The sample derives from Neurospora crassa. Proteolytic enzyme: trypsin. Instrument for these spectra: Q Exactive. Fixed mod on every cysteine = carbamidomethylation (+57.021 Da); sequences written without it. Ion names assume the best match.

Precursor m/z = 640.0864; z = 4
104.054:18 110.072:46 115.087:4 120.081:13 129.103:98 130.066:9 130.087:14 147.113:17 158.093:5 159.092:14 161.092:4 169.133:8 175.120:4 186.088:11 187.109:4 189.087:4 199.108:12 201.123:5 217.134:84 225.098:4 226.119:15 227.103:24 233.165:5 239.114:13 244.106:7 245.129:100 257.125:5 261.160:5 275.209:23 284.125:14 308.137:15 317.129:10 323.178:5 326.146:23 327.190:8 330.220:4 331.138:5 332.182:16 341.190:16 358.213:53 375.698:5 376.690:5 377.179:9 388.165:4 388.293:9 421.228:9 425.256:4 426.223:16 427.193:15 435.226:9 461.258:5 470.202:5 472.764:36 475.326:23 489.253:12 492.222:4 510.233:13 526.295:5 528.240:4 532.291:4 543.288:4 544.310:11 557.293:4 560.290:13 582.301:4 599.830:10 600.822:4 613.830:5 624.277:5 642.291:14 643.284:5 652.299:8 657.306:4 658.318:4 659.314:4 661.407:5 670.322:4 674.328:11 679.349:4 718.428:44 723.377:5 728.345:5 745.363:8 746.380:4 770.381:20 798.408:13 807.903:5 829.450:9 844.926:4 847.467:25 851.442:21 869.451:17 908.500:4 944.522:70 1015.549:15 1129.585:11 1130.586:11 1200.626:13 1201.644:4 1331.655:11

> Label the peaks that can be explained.
y1 +K 147.11
y2 +K 275.21
y3 +L 388.29
y4 +S 475.33
y5 +W 661.41
y6 +G 718.43
y7 +E 847.47
y8 +P 944.52
y8^2 472.76
y9 +A 1015.55
y10 +N 1129.59
y11 +A 1200.63
y11^2 600.82
y12 +M 1331.66
b2 +TS 189.09
b3 +H 326.15
b4 +T 427.19
b5 +T 528.24
b6 +N 642.29
b7 +K 770.38
b8 +V 869.45
b8^2 435.23
b10^2 +PF 557.29
b11^2 +I 613.83
b12^2 +M 679.35
y1-H2O 129.10
y1-NH3 130.09
y7-H2O 829.45
b3-H2O 308.14
b5-H2O 510.23
b6-H2O 624.28
b7-H2O^2 376.69
b7-NH3^2 377.18
b8-H2O 851.44
b8-H2O^2 426.22
b15-H2O^2 798.41
a2 161.09
int. AN-CO 158.09
int. AN 186.09
int. PE-CO 199.11
int. SL 201.12
int. PF-CO 217.13
int. SH 225.10
int. PE 227.10
int. FI-CO 233.17
int. HT 239.11
int. GW 244.11
int. PF 245.13
int. ANA 257.13
int. FI 261.16
int. PEG 284.13
int. MAN 317.13
int. GWS 331.14
int. PFI 358.21
int. MANA 388.17
int. PEGW 470.20
int. PFIM 489.25
int. PFIMA 560.29
int. PEGWSL 670.32
M immonium 104.05
H immonium 110.07
F immonium 120.08
W immonium 159.09
y10 iso1 1130.59

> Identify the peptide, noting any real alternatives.
1. TSHTTNKVPFIMANAPEGWSLKK - almost certain

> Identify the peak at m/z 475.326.
Peak m/z 475.326 -> y4: the last 4 residues (SLKK), charge 1+.

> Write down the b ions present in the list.
b2, b3, b4, b5, b6, b7, b8, b10, b11 and b12.